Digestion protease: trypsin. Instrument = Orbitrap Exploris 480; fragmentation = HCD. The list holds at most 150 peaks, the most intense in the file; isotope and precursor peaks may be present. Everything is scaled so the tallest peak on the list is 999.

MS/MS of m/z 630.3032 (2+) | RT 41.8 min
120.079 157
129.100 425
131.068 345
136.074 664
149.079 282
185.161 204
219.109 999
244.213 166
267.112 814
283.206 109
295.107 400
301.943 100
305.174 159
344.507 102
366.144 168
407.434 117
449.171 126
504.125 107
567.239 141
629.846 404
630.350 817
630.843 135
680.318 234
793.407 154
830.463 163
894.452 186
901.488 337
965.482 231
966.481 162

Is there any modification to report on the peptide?
The answer is yes: oxidation on M7.

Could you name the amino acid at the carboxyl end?
K = lysine.

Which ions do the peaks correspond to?
267.11 → a2
136.07 → immonium Y
129.10 → y1-H2O
295.11 → b2
901.49 → y9-CH4SO
680.32 → y6
965.48 → y9
894.45 → y8
366.14 → b3
966.48 → y9 13C
305.17 → y3
793.41 → y7
567.24 → y5

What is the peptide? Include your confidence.
YMATIIM[Oxidation]DSAK [0.99]

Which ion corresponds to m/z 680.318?
At m/z 680.318 the ion is y6, which denotes the last 6 residues (IMDSAK), charge 1+.